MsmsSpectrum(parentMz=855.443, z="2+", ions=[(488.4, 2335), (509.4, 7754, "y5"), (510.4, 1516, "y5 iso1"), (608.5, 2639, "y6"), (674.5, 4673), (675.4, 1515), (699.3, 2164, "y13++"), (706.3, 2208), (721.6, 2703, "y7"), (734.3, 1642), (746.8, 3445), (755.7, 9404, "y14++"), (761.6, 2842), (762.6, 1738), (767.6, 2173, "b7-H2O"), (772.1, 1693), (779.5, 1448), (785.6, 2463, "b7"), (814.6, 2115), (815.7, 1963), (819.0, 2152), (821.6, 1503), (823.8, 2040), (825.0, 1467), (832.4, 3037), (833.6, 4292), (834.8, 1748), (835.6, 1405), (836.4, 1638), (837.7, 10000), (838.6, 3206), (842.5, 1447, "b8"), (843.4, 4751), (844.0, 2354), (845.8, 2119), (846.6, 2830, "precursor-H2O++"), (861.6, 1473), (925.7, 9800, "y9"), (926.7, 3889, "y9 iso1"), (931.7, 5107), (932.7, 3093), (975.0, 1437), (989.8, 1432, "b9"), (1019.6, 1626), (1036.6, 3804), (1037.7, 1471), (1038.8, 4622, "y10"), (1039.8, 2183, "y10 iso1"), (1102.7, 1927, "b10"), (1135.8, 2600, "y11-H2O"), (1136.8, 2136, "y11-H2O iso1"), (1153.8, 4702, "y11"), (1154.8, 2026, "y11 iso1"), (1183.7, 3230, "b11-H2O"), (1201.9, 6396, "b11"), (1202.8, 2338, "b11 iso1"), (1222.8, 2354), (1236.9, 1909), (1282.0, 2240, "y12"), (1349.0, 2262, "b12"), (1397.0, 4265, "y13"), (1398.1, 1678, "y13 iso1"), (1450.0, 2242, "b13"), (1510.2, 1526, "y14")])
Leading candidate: TVIDQDLGM(ox)LVFTGGK (confidence 99%)
PTMs: oxidation on M9; Intensity explained: 51%; Backbone bonds with an ion: 12 of 15; From protein: O-methyltransferase domain-containing protein (SELMODRAFT_271774, D8SPZ8); Residues: 290-305; Species: Selaginella moellendorffii; Order not shown by the fragments: T1-V2, G14-K16

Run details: The specimen is from Selaginella moellendorffii. Recorded for this sample: run type: fraction series; material: green tissue; extract: native protein extract, size exclusion chromatography; fraction: SEC fraction 05. The digestion used trypsin. MS/MS acquired on Orbitrap Fusion Lumos. Expect fragment mass errors of up to 0.5 m/z.